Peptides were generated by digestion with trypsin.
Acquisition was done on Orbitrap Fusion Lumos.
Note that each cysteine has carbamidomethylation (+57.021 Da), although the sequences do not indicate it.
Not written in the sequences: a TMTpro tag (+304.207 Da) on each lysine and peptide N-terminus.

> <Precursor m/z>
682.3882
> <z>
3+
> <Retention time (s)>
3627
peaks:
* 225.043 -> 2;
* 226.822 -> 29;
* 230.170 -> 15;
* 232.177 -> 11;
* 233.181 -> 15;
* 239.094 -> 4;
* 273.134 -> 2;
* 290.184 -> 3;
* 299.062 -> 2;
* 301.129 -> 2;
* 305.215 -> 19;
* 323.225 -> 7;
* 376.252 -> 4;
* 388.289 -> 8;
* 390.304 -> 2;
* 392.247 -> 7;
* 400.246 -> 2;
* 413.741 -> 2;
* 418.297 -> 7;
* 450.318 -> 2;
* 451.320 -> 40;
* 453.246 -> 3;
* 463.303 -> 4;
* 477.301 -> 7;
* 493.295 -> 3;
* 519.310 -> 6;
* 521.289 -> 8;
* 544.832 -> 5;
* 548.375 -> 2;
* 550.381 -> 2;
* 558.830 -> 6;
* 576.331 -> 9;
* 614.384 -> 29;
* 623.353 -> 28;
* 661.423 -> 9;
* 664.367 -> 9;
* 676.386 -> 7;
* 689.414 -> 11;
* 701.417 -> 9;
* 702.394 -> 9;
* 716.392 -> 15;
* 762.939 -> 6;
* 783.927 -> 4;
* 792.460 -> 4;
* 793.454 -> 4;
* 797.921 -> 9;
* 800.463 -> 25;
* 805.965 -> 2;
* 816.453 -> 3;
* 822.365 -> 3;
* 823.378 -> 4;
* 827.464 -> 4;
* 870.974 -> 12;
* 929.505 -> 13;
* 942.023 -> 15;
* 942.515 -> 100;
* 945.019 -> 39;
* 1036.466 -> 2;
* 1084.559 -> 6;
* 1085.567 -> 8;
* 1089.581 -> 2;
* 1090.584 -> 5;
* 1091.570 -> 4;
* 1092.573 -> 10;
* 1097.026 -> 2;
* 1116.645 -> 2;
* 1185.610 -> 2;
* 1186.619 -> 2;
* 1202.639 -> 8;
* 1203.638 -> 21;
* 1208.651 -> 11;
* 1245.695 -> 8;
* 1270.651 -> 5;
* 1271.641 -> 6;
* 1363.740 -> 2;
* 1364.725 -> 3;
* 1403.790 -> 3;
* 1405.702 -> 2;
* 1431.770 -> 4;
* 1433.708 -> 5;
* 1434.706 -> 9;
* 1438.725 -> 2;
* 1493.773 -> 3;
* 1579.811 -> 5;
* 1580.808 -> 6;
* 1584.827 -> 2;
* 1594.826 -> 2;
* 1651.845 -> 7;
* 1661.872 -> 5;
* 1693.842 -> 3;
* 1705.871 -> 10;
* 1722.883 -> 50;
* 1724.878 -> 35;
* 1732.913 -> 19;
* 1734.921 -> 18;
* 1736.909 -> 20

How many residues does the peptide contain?
Peptide length = 8 residues.

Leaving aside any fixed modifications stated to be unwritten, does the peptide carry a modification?
Nope.

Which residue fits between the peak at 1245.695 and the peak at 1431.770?
The residue matching the gap of 186.075 is tryptophan (W), residue mass 186.079.

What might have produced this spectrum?
SEKYEWYK (99%)

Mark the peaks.
451.320 is y1 | 614.384 is y2 | 623.353 is b5^2+ | 800.463 is y3 | 305.215 is tag ion | 716.392 is b6^2+ | 929.505 is y4 | 1092.573 is y5 | 797.921 is b7^2+ | 1245.695 is b5 | 521.289 is b2 | 392.247 is b1 | 477.301 is b3^2+ | 676.386 is parent-H2O^3+ | 558.830 is b4^2+ | 762.939 is y6^2+ | 827.464 is y7^2+ | 1431.770 is b6 | 493.295 is a2 | 1403.790 is a6 | 1116.645 is b4